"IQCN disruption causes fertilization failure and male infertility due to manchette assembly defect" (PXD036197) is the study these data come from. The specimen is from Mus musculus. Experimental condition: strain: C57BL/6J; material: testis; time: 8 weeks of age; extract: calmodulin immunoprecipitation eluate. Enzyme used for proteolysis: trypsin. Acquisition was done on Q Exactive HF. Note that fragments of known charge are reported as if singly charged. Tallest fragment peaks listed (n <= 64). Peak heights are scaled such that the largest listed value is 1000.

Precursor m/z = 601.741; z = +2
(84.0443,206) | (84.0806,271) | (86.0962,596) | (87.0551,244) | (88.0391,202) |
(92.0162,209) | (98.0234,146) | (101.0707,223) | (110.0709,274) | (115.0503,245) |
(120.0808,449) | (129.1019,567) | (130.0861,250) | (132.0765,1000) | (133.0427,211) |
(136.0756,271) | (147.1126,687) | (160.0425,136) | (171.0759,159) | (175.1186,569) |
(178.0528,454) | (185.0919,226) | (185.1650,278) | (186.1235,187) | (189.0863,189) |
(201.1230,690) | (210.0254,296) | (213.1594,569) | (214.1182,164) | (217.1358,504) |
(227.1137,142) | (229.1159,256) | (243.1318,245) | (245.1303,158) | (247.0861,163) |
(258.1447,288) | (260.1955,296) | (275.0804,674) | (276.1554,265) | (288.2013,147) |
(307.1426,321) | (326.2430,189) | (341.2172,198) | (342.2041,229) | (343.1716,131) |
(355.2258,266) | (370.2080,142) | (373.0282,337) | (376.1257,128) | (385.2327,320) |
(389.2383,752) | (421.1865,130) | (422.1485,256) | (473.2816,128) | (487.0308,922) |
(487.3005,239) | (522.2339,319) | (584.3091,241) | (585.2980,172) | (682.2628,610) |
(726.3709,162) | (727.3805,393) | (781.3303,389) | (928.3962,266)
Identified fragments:
K-17 immonium: 84.0806
a1: 87.0551
F immonium: 120.0808
y1-18: 129.1019
y1-17: 130.0861
C(cam) immonium: 133.0427
y1: 147.1126
a2: 247.0861
b2: 275.0804
y2: 307.1426
int. C(cam)TN: 376.1257
y3: 421.1865
b3: 422.1485
y4: 522.2339
y5: 682.2628
y6: 781.3303
y7: 928.3962
Peptide matches: {"NC(cam)FVC(cam)TNC(cam)K": "near certain, 99%"}
Elemental formula: C47H75N15O16S3; Calculated monoisotopic mass: 1201.4678 Da; Share of listed intensity explained: 29%; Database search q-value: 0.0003; Species: Mus musculus; Order not shown by the fragments: N1-C2